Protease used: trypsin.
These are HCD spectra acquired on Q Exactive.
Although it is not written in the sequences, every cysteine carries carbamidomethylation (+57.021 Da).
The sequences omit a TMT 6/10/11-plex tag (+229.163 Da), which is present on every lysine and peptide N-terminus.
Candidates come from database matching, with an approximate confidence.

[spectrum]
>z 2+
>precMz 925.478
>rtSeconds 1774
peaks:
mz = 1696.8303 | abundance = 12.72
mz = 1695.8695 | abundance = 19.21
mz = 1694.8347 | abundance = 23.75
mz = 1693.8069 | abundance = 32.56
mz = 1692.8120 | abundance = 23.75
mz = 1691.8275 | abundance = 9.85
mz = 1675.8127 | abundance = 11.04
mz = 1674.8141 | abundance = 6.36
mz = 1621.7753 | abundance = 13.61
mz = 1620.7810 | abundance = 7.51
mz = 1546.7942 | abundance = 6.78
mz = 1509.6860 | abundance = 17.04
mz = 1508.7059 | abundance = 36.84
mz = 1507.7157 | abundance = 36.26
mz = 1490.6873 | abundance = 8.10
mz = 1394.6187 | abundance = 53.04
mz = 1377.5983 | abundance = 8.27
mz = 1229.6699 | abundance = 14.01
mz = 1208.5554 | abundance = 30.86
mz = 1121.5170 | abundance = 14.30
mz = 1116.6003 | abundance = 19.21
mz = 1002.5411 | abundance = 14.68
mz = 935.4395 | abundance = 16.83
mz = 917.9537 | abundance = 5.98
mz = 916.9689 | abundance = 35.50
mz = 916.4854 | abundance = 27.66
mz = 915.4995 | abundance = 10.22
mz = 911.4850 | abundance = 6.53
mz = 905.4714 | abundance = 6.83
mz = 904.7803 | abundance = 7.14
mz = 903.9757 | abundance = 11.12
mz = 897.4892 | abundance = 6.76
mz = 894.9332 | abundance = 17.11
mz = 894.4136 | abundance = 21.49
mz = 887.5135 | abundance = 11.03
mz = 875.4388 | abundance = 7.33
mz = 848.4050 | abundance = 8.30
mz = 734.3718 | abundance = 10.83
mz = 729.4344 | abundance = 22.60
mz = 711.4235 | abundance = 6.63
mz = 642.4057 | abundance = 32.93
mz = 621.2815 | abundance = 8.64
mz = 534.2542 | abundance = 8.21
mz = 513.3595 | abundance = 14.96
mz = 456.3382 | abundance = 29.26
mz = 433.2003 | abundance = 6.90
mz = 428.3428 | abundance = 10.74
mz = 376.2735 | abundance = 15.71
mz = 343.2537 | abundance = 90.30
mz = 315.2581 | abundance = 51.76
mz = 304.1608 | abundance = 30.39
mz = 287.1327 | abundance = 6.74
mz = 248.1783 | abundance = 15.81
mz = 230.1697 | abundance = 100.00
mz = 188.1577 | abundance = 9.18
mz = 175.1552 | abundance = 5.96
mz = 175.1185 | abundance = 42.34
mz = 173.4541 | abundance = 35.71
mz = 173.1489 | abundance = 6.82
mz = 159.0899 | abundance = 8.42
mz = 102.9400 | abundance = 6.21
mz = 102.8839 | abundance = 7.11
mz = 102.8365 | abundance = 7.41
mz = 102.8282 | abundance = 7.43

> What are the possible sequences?
1) LIGESWSNLSTEER (99%)

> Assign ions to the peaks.
y1 (175.1185); y2 (304.1608); y3 (433.2003); y4 (534.2542); y5 (621.2815); y6 (734.3718); y7 (848.4050); y8 (935.4395); y9 (1121.5170); y10 (1208.5554); y12 (1394.6187); y13 (1507.7157); b1 (343.2537); b2 (456.3382); b3 (513.3595); b4 (642.4057); b5 (729.4344); b6 (915.4995); b7 (1002.5411); b8 (1116.6003); b9 (1229.6699); b12 (1546.7942); b13 (1675.8127); y2-NH3 (287.1327); y12-NH3 (1377.5983); y13-NH3 (1490.6873); b5-H2O (711.4235); b6-H2O (897.4892); a1 (315.2581); a2 (428.3428); a6 (887.5135); precursor-H2O++ (916.4854); precursor-NH3++ (916.9689); W immonium (159.0899); intact tag (230.1697)

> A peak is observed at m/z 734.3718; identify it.
The ion observed at m/z 734.3718 is y6. It represents the last 6 residues (LSTEER), charge 1+.

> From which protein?
High mobility group B protein 9 (HMGB9, Q9SGS2), residues 287 to 300 (not unique: other genes encoding it, 1).